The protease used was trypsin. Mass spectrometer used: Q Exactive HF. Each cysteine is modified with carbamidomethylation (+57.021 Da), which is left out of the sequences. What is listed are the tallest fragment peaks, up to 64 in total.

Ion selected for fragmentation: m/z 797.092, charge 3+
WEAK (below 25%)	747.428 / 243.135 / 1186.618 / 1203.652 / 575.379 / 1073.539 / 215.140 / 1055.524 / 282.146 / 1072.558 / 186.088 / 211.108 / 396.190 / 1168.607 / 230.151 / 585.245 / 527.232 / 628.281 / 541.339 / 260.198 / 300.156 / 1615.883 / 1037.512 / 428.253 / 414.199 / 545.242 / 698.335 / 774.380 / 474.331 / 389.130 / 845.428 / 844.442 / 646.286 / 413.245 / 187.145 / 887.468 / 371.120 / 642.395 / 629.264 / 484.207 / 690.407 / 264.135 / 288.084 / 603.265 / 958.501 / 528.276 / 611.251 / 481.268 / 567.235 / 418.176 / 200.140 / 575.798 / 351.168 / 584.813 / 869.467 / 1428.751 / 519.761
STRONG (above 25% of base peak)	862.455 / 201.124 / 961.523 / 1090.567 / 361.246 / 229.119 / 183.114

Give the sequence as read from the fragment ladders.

The precursor m/z of 797.092 at charge 3+ translates to a neutral mass of 2388.254 Da.

y ladder from the C-terminus, baseline water + proton = 19.018:
y2 260.198: +241.180 = a mass that would fit K + L/I
y3 361.246: +101.048 = T
y4 474.331: +113.085 = L/I
y5 575.379: +101.048 = T
y6 690.407: +115.028 = D
y7 747.428: +57.021 = G
y8 862.455: +115.027 = a mass that would fit D
y9 961.523: +99.068 = V
y10 1090.567: +129.044 = E
y11 1203.652: +113.085 = L/I
y 1615.883: +412.231 = a gap (residues unknown)
Mass difference, last y ion to MH+: 773.38 = a gap (residues unknown)

b series, N-terminal end first, starting from the mass of a proton (1.007):
b2 229.119: +228.112 = a mass that would fit D + L/I, or E + V, or M + P
b3 300.156: +71.037 = A
b4 414.199: +114.043 = N
b5 545.242: +131.043 = M
b6 646.286: +101.044 = T
b7 774.380: +128.094 = K
b 1073.539: +299.159 = a mass that would fit L/I + W
b 1186.618: +113.079 = L/I
b 1428.751: +242.133 = a mass that would fit E + L/I, or K + N

What the steps support is {228.112}ANMTK{299.159}LLEV{115.027}GDTLT{241.180}; they leave the rest open. L = Leu or Ile.

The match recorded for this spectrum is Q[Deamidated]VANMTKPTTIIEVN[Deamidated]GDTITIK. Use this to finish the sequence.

Q[Deamidated]V accounts for the 228.112 gap (calc. 228.111).
PTT accounts for the 299.159 gap (calc. 299.148).
N[Deamidated] accounts for the 115.027 gap (calc. 115.027).
IK accounts for the 241.180 gap (calc. 241.179).
The whole peptide comes to 2388.246 Da, against 2388.254 measured.

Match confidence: 99%
Labelled peaks:
862.455 y8
201.124 a2
961.523 y9
1090.567 y10
361.246 y3
229.119 b2
747.428 y7
243.135 int IE
1186.618 b11
1203.652 y11
575.379 y5
1073.539 b10
215.140 int TI
1055.524 b10-H2O
282.146 b3-H2O
1072.558 y10-H2O
186.088 int AN
211.108 b2-H2O
396.190 b4-H2O
1168.607 b11-H2O
230.151 int TK
527.232 b5-H2O
628.281 b6-H2O
260.198 y2
300.156 b3
1615.883 y15
428.253 int TKPT
414.199 b4
545.242 b5
774.380 b7
474.331 y4
389.130 int N[Deamidated]GDT
845.428 y8-NH3
844.442 y8-H2O
646.286 b6
187.145 int TI-CO
629.264 b6-NH3
690.407 y6
288.084 int N[Deamidated]GD
481.268 y9++
418.176 int ANMT
584.813 b11-H2O++
1428.751 b13